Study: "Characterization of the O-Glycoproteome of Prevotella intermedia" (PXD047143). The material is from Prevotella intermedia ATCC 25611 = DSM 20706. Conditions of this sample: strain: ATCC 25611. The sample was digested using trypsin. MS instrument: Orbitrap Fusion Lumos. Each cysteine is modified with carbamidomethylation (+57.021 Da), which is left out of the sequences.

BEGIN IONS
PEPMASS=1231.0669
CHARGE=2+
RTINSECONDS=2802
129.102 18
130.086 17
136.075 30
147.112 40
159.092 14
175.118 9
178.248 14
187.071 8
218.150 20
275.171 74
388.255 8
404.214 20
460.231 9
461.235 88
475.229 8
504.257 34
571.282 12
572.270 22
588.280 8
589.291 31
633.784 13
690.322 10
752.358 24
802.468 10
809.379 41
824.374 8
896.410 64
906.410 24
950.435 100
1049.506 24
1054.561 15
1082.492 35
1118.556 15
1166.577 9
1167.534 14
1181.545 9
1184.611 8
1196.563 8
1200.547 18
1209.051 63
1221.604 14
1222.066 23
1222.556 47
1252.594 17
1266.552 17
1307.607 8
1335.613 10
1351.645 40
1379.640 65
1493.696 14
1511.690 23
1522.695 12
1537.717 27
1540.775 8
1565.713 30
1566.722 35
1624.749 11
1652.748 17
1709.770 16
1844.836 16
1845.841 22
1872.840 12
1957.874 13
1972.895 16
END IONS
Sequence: [+26.0157]-TGYRPSFDVCGLWSGYQGEGAK
Probability correct: 0.70
Ion assignments:
b8 950.435
y5 461.235
y3 275.171
b12 1379.640
y9 896.410
precursor-NH3++ 1222.556
y8 809.379
a12 1351.645
y1 147.112
b13 isotope 1566.722
y10 1082.492
b4 504.257
y6 589.291
imm Y 136.075
b13 1565.713
a13 1537.717
b9 1049.506
y7 752.358
precursor-H2O++ 1222.066
y14 1511.690
a16 isotope 1845.841
y6-NH3 572.270
y2 218.150
y4 404.214
y1-H2O 129.102
y12 1252.594
y1-NH3 130.086
b14 1652.748
b11 1266.552
b15 1709.770
a16 1844.836
imm W 159.092
y14-H2O 1493.696
y21++ 1167.534
y18 1957.874
b11++ 633.784
b16 1872.840
y6-H2O 571.282
a14 1624.749
b12++ 690.322
int GE 187.071